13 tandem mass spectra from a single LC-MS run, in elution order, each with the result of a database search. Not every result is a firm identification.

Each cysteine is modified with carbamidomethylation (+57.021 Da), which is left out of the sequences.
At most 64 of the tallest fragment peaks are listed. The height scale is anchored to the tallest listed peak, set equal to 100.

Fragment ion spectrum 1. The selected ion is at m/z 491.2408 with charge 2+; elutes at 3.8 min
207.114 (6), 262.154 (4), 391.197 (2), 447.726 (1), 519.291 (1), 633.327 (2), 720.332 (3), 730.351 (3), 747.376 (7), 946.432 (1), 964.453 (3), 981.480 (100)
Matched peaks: [(207.114, "a2"), (262.154, "y2"), (391.197, "y3"), (447.726, "y7(2+)"), (519.291, "y4"), (633.327, "y5"), (720.332, "b6"), (730.351, "y6-17"), (747.376, "y6"), (981.480, "prec")]
Best hit: SFNNKESR
Confidence: 99%
Error: -0.5 ppm | Cleavages seen: 6 of 7 | Order taken from the database: S7-R8

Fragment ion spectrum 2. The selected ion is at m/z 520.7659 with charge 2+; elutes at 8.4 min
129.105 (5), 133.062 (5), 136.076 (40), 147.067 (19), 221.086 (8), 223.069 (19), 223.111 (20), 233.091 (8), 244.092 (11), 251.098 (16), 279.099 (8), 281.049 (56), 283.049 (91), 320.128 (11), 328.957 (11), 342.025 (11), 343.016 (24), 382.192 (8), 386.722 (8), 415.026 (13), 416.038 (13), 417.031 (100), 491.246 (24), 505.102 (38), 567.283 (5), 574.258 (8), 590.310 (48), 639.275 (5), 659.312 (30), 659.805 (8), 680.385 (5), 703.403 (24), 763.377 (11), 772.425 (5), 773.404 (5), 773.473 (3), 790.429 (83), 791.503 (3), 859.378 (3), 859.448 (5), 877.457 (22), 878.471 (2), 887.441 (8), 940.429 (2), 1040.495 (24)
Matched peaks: [(136.076, "imm. Y"), (223.111, "a2"), (233.091, "b2-18"), (251.098, "b2"), (320.128, "b3-18"), (491.246, "y4"), (590.310, "y5"), (703.403, "y6"), (772.425, "y7-18"), (773.404, "y7-17"), (790.429, "y7"), (859.448, "y8-18"), (877.457, "y8")]
Best hit: YSSIVTQDK
Confidence: 99%
Error: -1.3 ppm | Cleavages seen: 5 of 8 | Order taken from the database: T6-K9

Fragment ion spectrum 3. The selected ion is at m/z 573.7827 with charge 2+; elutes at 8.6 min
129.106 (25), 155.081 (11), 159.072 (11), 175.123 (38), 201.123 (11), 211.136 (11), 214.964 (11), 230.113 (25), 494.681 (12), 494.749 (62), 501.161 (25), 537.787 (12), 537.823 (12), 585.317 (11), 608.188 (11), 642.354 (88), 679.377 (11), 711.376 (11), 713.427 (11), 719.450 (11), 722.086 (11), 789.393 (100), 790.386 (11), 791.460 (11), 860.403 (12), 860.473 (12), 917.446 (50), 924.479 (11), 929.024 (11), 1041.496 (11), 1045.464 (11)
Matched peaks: [(155.081, "internal GP"), (230.113, "b3"), (494.749, "y10(2+)"), (642.354, "y6"), (789.393, "y7"), (917.446, "y9"), (1041.496, "y11-18")]
Best hit: SAAGAM[Oxidation]GPELAR
Confidence: 90%
Error: +0.8 ppm | Cleavages seen: 4 of 11 | Order taken from the database: S1-A2, G4-A5, G7-R12

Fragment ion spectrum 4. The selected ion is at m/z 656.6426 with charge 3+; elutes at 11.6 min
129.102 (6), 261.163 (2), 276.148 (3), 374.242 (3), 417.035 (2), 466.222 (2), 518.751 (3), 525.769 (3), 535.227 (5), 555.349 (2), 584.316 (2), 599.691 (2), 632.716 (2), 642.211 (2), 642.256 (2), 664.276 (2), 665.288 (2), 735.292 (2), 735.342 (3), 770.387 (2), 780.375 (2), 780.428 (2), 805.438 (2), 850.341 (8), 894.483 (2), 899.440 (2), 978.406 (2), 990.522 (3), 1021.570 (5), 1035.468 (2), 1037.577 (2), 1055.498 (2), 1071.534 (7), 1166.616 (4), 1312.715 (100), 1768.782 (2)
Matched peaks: [(535.227, "y4"), (555.349, "b5"), (664.276, "y5"), (805.438, "b7"), (850.341, "y7"), (978.406, "y8"), (990.522, "b9")]
Best hit: KILAESYGQQDAECEAR
Confidence: 90%
Error: +0.3 ppm | Cleavages seen: 6 of 16 | Order taken from the database: K1-E5, S6-Y7, G8-Q9, D11-A12, C14-R17

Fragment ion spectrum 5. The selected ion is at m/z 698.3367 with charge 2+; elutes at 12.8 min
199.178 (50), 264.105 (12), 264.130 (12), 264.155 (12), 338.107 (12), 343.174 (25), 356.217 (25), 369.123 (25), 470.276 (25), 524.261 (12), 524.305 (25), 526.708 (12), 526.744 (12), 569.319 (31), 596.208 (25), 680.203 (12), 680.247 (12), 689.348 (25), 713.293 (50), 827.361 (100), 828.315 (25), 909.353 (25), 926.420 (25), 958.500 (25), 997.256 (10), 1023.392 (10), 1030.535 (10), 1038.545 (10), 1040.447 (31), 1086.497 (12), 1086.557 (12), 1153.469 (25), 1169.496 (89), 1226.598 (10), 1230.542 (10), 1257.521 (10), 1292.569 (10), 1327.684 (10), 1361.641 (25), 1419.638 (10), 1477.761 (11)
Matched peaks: [(199.178, "a2"), (356.217, "b3"), (569.319, "b5"), (713.293, "y6"), (827.361, "y7"), (926.420, "y8"), (1040.447, "y9"), (1169.496, "y10")]
Best hit: LIENVNGCYGTR
Confidence: 90%
Error: -1.7 ppm | Cleavages seen: 5 of 11 | Order taken from the database: G7-R12

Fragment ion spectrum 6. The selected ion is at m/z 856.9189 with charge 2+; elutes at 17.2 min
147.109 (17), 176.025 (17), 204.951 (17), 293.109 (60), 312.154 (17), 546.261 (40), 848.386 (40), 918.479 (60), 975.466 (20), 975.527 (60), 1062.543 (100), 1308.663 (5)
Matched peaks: [(293.109, "b2"), (546.261, "b5-18"), (918.479, "y10"), (975.527, "y11"), (1062.543, "y12")]
Best hit: [Acetyl]-SYLGTSSGPTTATAATGK
Confidence: 60%

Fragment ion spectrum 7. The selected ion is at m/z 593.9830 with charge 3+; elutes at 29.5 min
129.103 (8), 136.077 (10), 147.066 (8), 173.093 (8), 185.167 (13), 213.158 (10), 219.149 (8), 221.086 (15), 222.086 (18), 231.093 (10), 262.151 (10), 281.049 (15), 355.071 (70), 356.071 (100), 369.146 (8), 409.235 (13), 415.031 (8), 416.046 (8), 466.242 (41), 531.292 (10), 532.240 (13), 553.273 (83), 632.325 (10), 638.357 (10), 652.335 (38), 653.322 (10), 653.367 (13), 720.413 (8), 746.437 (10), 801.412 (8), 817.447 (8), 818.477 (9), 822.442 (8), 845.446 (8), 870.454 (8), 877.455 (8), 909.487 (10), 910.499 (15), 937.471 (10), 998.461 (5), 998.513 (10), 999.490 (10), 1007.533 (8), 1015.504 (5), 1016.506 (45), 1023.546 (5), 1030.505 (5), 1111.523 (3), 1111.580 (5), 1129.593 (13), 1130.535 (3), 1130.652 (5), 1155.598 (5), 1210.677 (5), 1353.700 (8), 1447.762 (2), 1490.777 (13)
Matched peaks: [(185.167, "a2"), (213.158, "b2"), (262.151, "y2"), (466.242, "y4"), (553.273, "y5"), (652.335, "y6"), (822.442, "y8"), (998.513, "b10-17"), (1007.533, "y10"), (1015.504, "b10"), (1111.580, "b11-17"), (1353.700, "b14-18")]
Best hit: LVSQPTFANGLVSGFSR
Confidence: 99%
Error: -2.4 ppm | Cleavages seen: 8 of 16 | Order taken from the database: L1-V2, S3-F7, A8-N9, G14-F15, S16-R17

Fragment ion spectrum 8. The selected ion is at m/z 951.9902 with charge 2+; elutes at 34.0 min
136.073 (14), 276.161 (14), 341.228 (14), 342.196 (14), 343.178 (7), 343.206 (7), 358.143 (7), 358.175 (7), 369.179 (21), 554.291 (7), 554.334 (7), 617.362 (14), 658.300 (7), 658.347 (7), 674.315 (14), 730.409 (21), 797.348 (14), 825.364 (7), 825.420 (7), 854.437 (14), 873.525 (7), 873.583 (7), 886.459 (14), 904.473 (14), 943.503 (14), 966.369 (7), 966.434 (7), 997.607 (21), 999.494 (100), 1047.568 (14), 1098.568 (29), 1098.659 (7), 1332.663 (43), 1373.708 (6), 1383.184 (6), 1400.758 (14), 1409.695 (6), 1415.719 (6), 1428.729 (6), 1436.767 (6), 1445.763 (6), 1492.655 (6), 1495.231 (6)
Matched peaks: [(658.347, "b7"), (886.459, "b9-18"), (904.473, "b9"), (999.494, "y8"), (1098.568, "y9"), (1332.663, "y11"), (1415.719, "b13"), (1428.729, "y12-17"), (1445.763, "y12")]
Best hit: ATVADLSFVPWNNVVDR
Confidence: 90%
Error: +1.2 ppm | Cleavages seen: 6 of 16 | Order taken from the database: A1-D5, P10-N13, V14-R17

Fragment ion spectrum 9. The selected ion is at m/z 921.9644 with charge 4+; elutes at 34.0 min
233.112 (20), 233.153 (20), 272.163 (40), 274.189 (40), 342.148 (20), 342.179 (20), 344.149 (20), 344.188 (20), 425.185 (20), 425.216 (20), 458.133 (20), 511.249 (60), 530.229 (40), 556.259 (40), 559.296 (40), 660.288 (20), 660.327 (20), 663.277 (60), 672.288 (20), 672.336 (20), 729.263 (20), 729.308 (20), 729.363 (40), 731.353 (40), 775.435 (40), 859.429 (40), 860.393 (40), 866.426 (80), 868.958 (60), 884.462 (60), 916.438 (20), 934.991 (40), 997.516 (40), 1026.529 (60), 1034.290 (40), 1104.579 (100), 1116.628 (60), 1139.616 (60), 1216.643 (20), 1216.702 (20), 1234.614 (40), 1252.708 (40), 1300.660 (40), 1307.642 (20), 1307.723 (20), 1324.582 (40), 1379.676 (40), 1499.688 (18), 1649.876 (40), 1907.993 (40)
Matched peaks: [(272.163, "internal TVA"), (274.189, "y2"), (511.249, "internal PDGQL"), (663.277, "b6"), (860.393, "b8-17"), (868.958, "y17(2+)"), (884.462, "y8"), (1026.529, "y10"), (1104.579, "y22(2+)"), (1139.616, "y11"), (1252.708, "y12"), (1649.876, "y16")]
Best hit: SSQCSLTLSIEDGVTTVAVSPDGQLIAAGSLDHTVR
Confidence: 90%
Error: -0.7 ppm | Cleavages seen: 9 of 35 | Order taken from the database: S1-L6, T7-V14, T15-V19, P21-Q24, G29-T34, V35-R36

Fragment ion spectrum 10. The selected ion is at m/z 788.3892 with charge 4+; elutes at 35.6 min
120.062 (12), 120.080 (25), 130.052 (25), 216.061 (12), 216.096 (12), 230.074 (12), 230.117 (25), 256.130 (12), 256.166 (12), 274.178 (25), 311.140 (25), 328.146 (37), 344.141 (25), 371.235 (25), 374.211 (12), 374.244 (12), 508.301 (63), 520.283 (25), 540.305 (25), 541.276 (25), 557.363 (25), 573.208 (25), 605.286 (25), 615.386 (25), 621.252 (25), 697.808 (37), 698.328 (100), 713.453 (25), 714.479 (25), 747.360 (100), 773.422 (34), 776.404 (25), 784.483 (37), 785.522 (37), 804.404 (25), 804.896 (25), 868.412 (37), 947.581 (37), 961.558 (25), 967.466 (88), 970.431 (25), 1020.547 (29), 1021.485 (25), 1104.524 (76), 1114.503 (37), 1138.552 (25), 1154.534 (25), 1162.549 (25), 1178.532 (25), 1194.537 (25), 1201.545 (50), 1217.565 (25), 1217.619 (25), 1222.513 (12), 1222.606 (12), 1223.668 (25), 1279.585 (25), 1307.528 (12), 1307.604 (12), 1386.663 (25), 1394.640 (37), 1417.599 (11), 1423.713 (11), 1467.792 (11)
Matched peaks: [(120.080, "imm. F"), (256.166, "b3"), (371.235, "y3"), (508.301, "y4"), (540.305, "internal PTEIV"), (747.360, "y13(2+)"), (868.412, "y15(2+)"), (967.466, "y17(2+)"), (1020.547, "y8"), (1104.524, "b10"), (1217.619, "b11"), (1307.604, "y11"), (1394.640, "y12")]
Best hit: VGVLYNDVEDLPTEIVSDGDFVEHHVPR
Confidence: 90%
Error: -0.9 ppm | Cleavages seen: 10 of 27 | Order taken from the database: V1-V3, L4-D10, P12-T13, E14-I15, D18-D20, F21-H24, V26-R28

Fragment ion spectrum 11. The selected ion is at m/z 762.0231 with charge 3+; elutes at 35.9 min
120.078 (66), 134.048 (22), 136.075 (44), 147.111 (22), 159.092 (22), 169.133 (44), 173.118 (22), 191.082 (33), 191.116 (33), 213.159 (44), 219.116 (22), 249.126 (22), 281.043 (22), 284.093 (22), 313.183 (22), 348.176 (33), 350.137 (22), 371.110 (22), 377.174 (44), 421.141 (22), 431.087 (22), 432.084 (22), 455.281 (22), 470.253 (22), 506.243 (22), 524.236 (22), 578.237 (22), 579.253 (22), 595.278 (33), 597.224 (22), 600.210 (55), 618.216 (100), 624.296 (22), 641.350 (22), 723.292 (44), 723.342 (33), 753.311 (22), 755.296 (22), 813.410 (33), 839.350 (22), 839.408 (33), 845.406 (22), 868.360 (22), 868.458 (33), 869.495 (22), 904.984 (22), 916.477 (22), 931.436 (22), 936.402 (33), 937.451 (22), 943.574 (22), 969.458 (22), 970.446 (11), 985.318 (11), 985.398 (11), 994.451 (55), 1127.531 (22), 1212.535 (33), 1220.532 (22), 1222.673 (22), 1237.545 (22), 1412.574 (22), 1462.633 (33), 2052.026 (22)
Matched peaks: [(120.078, "imm. F"), (377.174, "y3"), (470.253, "b4"), (506.243, "y4-18"), (524.236, "y4"), (595.278, "y5"), (723.342, "y6"), (916.477, "b8"), (937.451, "y8"), (994.451, "y9"), (1220.532, "y11-17"), (1237.545, "y11"), (1462.633, "b13")]
Best hit: LIQDIFDAMDQGDVQAFSDR
Confidence: 99%
Error: -0.1 ppm | Cleavages seen: 10 of 19 | Order taken from the database: L1-D4, I5-A8, D10-Q11, S18-R20

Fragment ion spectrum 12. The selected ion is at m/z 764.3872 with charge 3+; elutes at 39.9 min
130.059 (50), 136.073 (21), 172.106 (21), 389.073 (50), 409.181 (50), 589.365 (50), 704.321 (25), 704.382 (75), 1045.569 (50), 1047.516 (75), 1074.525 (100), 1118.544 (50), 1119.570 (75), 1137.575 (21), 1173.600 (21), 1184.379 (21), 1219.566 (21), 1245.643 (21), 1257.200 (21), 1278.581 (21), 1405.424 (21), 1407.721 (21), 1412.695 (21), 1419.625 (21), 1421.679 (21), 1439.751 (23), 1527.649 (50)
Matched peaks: [(589.365, "y5"), (704.382, "y6"), (1047.516, "y9"), (1074.525, "b9"), (1118.544, "y10"), (1173.600, "b10")]
Best hit: KYQPSLPMEVADDIDDILTK
Confidence: 90%
Error: -0.2 ppm | Cleavages seen: 5 of 19 | Order taken from the database: K1-E9, D12-I14, D16-K20

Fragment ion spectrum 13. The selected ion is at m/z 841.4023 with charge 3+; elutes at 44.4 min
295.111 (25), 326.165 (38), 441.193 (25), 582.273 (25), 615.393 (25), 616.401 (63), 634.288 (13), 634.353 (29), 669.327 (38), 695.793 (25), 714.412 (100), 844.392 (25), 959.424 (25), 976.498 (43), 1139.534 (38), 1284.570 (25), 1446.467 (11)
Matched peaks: [(714.412, "y6"), (844.392, "b8"), (959.424, "b9"), (976.498, "y8"), (1284.570, "b12")]
Best hit: DPFENAGIDPLDVYMMPELLSR
Confidence: 60%

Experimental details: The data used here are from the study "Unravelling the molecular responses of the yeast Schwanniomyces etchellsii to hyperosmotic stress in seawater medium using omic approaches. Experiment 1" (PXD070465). The sample: organism: Schwanniomyces etchellsii; strain: CECT 11406; material: yeast cells. The peptides come from proteins digested with trypsin. Data were collected on TripleTOF 6600+.